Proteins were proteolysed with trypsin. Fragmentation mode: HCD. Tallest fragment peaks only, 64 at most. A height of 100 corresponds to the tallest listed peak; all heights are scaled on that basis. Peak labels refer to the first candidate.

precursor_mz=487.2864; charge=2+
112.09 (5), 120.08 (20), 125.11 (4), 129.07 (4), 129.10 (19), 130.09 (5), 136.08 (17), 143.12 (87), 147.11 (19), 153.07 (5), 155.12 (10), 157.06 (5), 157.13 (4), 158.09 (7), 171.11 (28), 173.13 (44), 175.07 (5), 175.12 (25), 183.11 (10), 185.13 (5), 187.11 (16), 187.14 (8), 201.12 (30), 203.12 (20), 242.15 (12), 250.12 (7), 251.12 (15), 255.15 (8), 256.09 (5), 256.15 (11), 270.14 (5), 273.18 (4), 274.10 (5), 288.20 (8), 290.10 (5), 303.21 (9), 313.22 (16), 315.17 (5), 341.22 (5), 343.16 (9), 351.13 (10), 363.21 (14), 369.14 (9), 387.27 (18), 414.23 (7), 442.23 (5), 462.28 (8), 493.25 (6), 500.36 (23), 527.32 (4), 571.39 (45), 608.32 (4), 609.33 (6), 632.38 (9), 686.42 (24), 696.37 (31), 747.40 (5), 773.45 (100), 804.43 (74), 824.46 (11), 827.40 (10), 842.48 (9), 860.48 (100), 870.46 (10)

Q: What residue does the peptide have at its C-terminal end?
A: Arginine, symbol R.

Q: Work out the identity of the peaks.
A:
175.12	y1
288.20	y2
387.27	y3
500.36	y4
571.39	y5
686.42	y6
773.45	y7
860.48	y8
201.12	b2
158.09	y1-NH3
842.48	y8-H2O
183.11	b2-H2O
270.14	b3-H2O
173.13	a2
157.06	internal-SS-H2O
157.13	internal-AL-CO
175.07	internal-SS
185.13	internal-AL
256.09	internal-SDA-H2O
274.10	internal-SDA
290.10	internal-SSD
112.09	imm. R-NH3

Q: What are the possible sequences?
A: LSSDALVLR
Assignment confidence: 99%

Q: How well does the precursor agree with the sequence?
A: By calculation the m/z is 487.2875, which means an error of -2.2 ppm.